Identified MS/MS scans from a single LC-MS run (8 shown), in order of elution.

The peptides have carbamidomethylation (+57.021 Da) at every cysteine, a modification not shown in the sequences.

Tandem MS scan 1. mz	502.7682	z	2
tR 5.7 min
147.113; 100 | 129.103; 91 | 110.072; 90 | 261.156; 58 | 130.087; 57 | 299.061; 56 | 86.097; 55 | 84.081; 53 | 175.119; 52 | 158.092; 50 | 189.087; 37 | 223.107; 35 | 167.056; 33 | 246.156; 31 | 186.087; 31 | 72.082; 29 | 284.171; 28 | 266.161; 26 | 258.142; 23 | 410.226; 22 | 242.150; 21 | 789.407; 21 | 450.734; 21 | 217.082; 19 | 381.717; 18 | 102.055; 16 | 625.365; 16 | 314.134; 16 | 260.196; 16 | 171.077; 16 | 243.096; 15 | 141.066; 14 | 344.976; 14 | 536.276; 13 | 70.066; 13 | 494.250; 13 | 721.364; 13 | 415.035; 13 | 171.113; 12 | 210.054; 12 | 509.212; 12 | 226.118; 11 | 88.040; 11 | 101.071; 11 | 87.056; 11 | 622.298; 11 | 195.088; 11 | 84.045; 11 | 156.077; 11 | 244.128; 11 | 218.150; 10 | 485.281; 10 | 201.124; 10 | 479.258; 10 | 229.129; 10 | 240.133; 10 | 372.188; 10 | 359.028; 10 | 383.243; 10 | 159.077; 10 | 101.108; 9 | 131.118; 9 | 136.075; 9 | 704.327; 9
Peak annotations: 147.113 = y1, 284.171 = y2, 383.243 = y3, 625.365 = y5, 381.717 = y6(2+), 410.226 = y7(2+), 186.087 = b2, 509.212 = b5, 622.298 = b6, 721.364 = b7, 129.103 = y1-H2O, 130.087 = y1-NH3, 266.161 = y2-H2O, 704.327 = b7-NH3, 87.056 = a1, 158.092 = a2, 494.250 = parent-NH3(2+), 72.082 = imm V, 84.045 = imm E-H2O, 84.081 = imm K-NH3, 86.097 = imm L/I, 101.108 = imm K, 102.055 = imm E, 110.072 = imm H
Putative peptide: NAGHEIVHK
Posterior probability: 99%

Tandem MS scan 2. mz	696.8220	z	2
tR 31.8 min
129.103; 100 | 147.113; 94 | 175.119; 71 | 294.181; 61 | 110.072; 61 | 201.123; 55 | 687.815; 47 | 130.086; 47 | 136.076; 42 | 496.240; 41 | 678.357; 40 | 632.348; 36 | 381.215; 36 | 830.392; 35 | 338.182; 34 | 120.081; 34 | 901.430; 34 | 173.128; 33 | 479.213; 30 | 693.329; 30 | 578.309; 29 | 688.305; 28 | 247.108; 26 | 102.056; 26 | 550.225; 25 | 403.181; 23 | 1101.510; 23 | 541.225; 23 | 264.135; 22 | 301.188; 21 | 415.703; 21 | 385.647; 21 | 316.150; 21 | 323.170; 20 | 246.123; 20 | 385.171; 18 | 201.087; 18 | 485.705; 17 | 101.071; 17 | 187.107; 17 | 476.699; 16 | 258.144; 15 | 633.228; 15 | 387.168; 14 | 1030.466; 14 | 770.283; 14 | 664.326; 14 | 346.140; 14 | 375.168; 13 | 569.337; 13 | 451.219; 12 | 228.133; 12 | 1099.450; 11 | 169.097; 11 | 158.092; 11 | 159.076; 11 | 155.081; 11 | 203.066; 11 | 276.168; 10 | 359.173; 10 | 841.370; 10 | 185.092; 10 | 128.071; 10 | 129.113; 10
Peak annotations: 175.119 = y1, 578.309 = y5, 693.329 = y6, 830.392 = y7, 415.703 = y7(2+), 901.430 = y8, 451.219 = y8(2+), 1030.466 = y9, 1101.510 = y10, 158.092 = y1-NH3, 346.140 = b3-NH3, 101.071 = a1, 264.135 = a2, 687.815 = parent-H2O(2+), 688.305 = parent-NH3(2+), 102.056 = imm E, 110.072 = imm H, 120.081 = imm F, 129.113 = imm R, 136.076 = imm Y
Putative peptide: QYAEAHDNAAFR
Posterior probability: 99%

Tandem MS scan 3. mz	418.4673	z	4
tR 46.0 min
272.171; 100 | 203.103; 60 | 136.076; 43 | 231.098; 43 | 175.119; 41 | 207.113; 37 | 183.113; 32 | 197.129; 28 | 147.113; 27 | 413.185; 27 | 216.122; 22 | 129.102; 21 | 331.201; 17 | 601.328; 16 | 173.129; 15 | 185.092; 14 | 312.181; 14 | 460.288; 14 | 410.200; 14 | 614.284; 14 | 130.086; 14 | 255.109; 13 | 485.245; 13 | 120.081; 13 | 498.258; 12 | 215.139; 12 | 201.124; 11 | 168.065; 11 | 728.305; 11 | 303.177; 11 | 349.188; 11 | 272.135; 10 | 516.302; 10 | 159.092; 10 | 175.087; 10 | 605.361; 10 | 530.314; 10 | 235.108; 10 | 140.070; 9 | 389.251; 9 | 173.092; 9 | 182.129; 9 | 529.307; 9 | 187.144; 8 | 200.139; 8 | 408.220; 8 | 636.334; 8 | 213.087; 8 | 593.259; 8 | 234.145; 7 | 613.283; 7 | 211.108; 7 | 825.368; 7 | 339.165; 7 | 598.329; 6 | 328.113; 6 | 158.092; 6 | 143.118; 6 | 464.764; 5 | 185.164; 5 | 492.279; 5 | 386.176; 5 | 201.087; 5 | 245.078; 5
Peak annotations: 147.113 = y1, 234.145 = y2, 331.201 = y3, 408.220 = y7(2+), 464.764 = y8(2+), 272.135 = b2, 614.284 = b5, 129.102 = y1-H2O, 130.086 = y1-NH3, 255.109 = b2-NH3
Putative peptide: DRINDELVNRDPSK
Posterior probability: 90%

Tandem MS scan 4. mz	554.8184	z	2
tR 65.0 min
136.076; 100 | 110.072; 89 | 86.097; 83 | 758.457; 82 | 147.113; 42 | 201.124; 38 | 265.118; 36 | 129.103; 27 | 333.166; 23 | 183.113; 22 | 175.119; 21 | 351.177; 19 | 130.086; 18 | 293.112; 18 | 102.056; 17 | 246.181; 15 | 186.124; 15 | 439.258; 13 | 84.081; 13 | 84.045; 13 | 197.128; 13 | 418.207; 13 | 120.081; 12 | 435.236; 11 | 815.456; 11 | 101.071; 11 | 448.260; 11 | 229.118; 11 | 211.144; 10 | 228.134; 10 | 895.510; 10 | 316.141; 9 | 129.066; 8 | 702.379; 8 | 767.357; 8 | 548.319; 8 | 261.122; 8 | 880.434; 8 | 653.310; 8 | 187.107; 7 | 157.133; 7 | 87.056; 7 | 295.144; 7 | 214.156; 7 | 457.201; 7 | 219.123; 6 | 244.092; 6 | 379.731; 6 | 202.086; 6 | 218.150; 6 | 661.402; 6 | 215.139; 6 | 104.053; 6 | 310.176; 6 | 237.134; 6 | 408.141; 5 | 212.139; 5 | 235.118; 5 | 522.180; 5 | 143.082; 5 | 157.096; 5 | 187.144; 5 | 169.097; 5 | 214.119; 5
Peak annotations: 175.119 = y1, 435.236 = y3, 548.319 = y4, 661.402 = y5, 758.457 = y6, 379.731 = y6(2+), 895.510 = y7, 448.260 = y7(2+), 214.119 = b2, 351.177 = b3, 418.207 = y3-NH3, 333.166 = b3-H2O, 87.056 = a1, 186.124 = a2, 211.144 = PI internal, 235.118 = HP internal, 237.134 = VH internal, 261.122 = PY internal, 86.097 = imm L/I, 110.072 = imm H, 136.076 = imm Y
Putative peptide: NVHPIIPYR
Posterior probability: 99%

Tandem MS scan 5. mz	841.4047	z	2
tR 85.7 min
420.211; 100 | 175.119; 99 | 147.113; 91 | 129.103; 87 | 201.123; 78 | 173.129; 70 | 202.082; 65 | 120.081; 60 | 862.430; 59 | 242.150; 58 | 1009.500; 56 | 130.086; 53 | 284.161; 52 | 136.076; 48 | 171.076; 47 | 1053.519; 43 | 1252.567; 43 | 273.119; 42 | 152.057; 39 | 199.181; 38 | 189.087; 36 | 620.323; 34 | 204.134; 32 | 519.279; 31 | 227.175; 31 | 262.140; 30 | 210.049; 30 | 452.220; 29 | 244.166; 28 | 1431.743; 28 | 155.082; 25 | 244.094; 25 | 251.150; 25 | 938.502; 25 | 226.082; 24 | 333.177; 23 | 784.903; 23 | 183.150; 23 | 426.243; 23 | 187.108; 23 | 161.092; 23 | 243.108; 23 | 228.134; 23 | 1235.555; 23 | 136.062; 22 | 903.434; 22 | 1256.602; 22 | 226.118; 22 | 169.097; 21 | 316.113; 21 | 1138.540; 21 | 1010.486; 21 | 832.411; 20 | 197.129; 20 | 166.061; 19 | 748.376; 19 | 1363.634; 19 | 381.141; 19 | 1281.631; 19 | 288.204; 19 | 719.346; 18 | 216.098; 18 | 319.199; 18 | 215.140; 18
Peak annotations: 147.113 = y1, 262.140 = y2, 333.177 = y3, 420.211 = y4, 519.279 = y5, 620.323 = y6, 748.376 = y7, 862.430 = y8, 1009.500 = y9, 1138.540 = y10, 1252.567 = y11, 189.087 = b2, 129.103 = y1-H2O, 130.086 = y1-NH3, 1235.555 = y11-NH3, 1363.634 = y12-NH3, 171.076 = b2-H2O, 284.161 = b3-H2O, 161.092 = a2, 832.411 = parent-H2O(2+), 120.081 = imm F
Putative peptide: TSLQNEFNQTVSADK
Posterior probability: 99%

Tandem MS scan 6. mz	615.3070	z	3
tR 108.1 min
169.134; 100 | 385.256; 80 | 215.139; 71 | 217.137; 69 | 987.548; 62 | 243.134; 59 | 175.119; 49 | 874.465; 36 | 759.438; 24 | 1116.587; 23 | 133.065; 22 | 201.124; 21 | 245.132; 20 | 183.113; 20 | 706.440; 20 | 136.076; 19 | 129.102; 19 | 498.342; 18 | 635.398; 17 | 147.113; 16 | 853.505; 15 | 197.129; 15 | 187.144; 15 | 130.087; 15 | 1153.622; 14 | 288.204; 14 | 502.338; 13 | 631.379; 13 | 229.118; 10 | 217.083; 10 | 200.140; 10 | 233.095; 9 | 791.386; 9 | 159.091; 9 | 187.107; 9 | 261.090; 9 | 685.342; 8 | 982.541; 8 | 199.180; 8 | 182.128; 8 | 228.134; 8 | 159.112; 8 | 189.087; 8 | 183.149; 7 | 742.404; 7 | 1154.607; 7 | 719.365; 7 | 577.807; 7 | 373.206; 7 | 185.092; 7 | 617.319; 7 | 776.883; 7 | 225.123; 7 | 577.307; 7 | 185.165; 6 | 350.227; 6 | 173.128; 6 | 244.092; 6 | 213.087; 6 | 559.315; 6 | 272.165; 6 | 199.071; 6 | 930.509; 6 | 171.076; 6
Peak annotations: 175.119 = y1, 288.204 = y2, 385.256 = y3, 498.342 = y4, 635.398 = y5, 706.440 = y6, 853.505 = y7, 982.541 = y8, 1153.622 = y10, 577.307 = y10(2+), 685.342 = y12(2+), 245.132 = b2, 791.386 = y14-H2O(2+), 217.137 = a2, 577.807 = y10(2+)+i
Putative peptide: LMETSEGNEFAHIPLR
Posterior probability: 99%

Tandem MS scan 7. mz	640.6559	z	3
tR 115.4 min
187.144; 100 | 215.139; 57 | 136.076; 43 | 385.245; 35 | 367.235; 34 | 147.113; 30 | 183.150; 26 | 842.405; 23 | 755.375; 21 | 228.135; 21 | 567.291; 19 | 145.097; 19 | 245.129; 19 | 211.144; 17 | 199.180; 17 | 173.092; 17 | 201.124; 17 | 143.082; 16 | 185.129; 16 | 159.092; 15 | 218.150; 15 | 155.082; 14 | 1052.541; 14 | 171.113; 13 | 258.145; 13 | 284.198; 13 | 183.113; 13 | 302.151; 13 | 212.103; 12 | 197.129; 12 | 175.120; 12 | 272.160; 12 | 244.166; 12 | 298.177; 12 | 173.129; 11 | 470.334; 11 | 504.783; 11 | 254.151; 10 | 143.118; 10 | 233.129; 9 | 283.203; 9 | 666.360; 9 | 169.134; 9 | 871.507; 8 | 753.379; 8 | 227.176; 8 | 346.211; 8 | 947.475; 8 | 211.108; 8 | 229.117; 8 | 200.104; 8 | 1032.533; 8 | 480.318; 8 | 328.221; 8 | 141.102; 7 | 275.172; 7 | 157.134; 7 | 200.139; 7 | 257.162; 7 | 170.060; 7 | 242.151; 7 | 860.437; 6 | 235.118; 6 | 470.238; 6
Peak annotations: 147.113 = y1, 218.150 = y2, 470.238 = y4, 567.291 = y5, 860.437 = y8, 1032.533 = y10, 200.139 = y2-H2O, 201.124 = y2-NH3, 233.129 = a2, 136.076 = imm Y
Putative peptide: YPGFLYFTAGVHPHDAK
Posterior probability: 90%

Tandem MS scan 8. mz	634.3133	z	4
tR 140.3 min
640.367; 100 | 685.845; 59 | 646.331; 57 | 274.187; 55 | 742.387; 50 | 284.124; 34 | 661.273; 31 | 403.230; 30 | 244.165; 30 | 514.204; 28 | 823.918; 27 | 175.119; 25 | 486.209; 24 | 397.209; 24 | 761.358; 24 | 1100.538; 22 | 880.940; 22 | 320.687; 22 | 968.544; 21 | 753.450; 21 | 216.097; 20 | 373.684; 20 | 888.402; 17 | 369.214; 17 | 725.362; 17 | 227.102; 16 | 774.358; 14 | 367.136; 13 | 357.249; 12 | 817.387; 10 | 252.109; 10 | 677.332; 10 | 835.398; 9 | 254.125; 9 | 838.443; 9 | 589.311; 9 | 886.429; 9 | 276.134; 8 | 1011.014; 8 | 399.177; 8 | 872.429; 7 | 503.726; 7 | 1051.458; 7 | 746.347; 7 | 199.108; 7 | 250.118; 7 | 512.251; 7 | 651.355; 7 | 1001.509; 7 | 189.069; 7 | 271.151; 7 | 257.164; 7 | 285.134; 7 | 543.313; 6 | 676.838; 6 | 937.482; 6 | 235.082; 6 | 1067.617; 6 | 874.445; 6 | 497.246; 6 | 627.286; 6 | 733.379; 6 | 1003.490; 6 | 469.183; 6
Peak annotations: 175.119 = y1, 274.187 = y2, 403.230 = y3, 589.311 = y4, 646.331 = y5, 761.358 = y6, 874.445 = y7, 1003.490 = y8, 1100.538 = y9, 685.845 = y11(2+), 742.387 = y12(2+), 823.918 = y13(2+), 880.940 = y14(2+), 937.482 = y15(2+), 1011.014 = y16(2+), 514.204 = b4, 661.273 = b5, 774.358 = b6, 888.402 = b7, 1051.458 = b8, 257.164 = y2-NH3, 676.838 = y11-H2O(2+), 677.332 = y11-NH3(2+), 733.379 = y12-H2O(2+), 872.429 = y14-NH3(2+), 486.209 = a4, 199.108 = PE-CO internal, 227.102 = PE internal, 252.109 = NH internal, 271.151 = NR internal, 285.134 = HF internal, 367.136 = DNH internal, 399.177 = NHF internal, 497.246 = NRPE internal
Putative peptide: FDNHFINYLNRPEIDGWEVR
Posterior probability: 99%
Likely interfering peptide: GVSGTFQSAVSQLPADLPK/3 at m/z 634.67, with 244.165 = y2, 357.249 = y3, 543.313 = y5, 640.367 = y6, 753.450 = y7, 835.398 = b9, 968.544 = y9, 1067.617 = y10

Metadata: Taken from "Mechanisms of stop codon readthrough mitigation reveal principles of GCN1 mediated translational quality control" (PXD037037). Species in the dataset: Caenorhabditis elegans and Homo sapiens. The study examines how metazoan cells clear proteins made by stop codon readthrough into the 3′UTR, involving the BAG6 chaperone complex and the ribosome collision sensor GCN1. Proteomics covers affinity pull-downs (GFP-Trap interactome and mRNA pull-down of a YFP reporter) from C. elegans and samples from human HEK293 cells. Worm lysates were used for GFP-Trap or UV-crosslinked biotinylated-probe mRNA pull-down. Bound proteins were digested on-bead with the iST kit (trypsin) and measured label-free on a Q Exactive HF. Proteolysis: trypsin. How were the spectra acquired? On Q Exactive HF, using HCD.